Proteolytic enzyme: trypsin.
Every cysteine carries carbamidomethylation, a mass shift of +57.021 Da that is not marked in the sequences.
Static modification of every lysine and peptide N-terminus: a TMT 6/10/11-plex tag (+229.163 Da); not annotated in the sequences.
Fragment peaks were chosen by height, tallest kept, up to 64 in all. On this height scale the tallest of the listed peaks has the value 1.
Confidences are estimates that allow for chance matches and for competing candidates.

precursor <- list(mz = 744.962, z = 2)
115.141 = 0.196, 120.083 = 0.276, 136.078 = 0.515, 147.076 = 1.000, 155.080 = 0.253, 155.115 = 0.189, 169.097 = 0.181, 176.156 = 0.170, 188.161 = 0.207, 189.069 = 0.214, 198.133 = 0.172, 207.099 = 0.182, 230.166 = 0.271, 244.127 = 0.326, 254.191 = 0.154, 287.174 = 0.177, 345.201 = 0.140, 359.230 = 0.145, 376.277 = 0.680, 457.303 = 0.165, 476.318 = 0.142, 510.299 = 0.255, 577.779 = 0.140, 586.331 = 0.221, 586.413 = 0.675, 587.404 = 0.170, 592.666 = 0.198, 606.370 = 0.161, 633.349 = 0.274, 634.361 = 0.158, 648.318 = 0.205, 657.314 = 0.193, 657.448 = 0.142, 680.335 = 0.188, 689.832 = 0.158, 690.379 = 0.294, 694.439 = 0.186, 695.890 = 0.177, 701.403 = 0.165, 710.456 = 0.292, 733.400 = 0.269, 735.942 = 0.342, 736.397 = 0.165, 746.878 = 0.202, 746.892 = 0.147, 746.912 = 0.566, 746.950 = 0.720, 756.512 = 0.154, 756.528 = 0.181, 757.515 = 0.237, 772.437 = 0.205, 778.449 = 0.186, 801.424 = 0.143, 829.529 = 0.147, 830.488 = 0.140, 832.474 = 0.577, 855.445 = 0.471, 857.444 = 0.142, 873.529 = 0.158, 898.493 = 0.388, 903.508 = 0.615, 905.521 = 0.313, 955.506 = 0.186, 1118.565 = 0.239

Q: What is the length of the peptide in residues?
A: 9 residues long.

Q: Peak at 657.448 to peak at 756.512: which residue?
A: Observed 99.064, residue mass 99.068, matched to valine (V).

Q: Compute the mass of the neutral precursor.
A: A neutral mass of 1487.909 Da follows from (m/z − 1.00728) × 2.

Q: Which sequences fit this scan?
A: DIQFVAPIK [0.99]

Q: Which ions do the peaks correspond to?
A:
* 120.08 = imm. F
* 345.20 = b1
* 376.28 = y1
* 586.33 = b3
* 586.41 = y3
* 657.45 = y4
* 733.40 = b4
* 756.51 = y5
* 832.47 = b5
* 903.51 = b6

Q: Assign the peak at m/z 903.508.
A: m/z 903.508 is due to b6, that is, the first 6 residues (DIQFVA), charge 1+.

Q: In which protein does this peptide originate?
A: VASt domain-containing protein (HaLaN_17763, A0A699ZDD1, Haematococcus lacustris), residues 78 to 86.

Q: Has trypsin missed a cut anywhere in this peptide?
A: No, none.